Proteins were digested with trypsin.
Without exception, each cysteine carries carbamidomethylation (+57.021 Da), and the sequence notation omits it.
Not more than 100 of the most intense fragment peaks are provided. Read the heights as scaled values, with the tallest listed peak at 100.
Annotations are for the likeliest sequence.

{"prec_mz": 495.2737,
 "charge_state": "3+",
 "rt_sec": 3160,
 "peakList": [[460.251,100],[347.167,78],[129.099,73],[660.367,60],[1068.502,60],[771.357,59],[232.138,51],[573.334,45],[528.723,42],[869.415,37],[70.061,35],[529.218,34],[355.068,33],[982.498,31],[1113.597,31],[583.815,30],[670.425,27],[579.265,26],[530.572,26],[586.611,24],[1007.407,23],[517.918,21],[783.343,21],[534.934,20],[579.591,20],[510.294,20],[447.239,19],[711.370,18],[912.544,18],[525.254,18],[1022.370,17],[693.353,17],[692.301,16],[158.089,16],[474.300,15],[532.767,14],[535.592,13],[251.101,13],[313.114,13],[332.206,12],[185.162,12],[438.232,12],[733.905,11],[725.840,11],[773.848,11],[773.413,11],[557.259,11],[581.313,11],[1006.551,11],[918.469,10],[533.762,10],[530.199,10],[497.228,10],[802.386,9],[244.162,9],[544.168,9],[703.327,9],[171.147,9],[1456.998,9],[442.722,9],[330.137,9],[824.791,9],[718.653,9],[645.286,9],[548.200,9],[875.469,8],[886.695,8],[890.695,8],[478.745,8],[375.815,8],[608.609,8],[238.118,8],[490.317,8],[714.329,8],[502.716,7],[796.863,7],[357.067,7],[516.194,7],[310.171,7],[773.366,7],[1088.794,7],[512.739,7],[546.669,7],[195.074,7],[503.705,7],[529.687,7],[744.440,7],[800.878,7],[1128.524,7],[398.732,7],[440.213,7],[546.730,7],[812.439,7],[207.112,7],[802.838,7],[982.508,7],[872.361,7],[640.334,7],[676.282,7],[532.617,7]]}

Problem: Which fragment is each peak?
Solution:
ion	m/z
y1-NH3	158.09
y2	232.14
y3-NH3	330.14
y3	347.17
b8-H2O++	447.24
y4	460.25
y5	573.33
y6	660.37
b6-H2O	693.35
b6	711.37
b9-H2O	1006.55
y10	1113.60

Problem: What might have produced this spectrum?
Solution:
1) EIKPENLSLLN[Deamidated]GR - 99%

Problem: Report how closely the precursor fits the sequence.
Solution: The calculated m/z comes out at 495.2753, for an error of -3.3 ppm.

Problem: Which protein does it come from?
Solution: Small ribosomal subunit protein eS6 (rps6e, A0A1N5W8Y7), residues 22 to 34.